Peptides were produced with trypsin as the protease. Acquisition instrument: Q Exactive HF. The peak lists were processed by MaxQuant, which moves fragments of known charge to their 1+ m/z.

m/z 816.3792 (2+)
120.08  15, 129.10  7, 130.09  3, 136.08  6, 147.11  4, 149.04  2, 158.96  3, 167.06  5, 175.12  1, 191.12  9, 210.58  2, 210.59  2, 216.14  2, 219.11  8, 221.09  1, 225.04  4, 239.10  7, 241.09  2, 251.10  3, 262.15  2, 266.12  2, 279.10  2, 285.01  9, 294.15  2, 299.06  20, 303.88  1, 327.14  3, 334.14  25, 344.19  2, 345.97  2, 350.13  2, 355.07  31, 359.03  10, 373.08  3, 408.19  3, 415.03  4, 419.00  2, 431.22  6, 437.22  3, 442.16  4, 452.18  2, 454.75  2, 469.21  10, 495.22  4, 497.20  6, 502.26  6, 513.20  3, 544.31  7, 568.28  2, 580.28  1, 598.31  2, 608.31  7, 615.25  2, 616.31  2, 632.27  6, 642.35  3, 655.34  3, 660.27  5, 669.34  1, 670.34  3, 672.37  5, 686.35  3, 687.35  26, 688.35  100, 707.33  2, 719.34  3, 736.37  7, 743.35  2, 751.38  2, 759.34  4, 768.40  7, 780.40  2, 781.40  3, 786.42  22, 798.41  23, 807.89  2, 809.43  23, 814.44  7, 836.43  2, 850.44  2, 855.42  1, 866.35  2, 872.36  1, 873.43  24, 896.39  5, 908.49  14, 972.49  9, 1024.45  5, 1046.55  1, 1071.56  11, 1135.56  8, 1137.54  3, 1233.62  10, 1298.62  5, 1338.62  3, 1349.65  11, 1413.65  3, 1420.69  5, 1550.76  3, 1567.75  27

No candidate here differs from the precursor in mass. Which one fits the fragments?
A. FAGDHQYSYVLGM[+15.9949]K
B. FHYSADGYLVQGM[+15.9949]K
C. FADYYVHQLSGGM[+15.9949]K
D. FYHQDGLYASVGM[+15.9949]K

(C)

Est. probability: 0.99
Peak assignments:
imm. F 120.08
y1-H2O+ 129.10
y1-NH3+ 130.09
imm. Y 136.08
y1+ 147.11
a2+ 191.12
b2+ 219.11
y2+ 294.15
b3+ 334.14
y4-CH4SO+ 344.19
internal-ADY 350.13
y4+ 408.19
y5-CH4SO+ 431.22
y8++ 437.22
internal-DYY 442.16
a4+ 469.21
y5+ 495.22
b4+ 497.20
internal-ADYY 513.20
y6-CH4SO+ 544.31
y10++ 568.28
y6+ 608.31
a5+ 632.27
b5+ 660.27
y7-CH4SO+ 672.37
y12++ 707.33
y7-NH3+ 719.34
y7+ 736.37
b6+ 759.34
y8-CH4SO+ 809.43
y8-H2O+ 855.42
y8+ 873.43
b7+ 896.39
y9-CH4SO+ 908.49
y9+ 972.49
b8+ 1024.45
y10-CH4SO+ 1071.56
y10+ 1135.56
b9+ 1137.54
y11+ 1298.62
b12+ 1338.62
y12-CH4SO+ 1349.65
y12+ 1413.65
y13-CH4SO+ 1420.69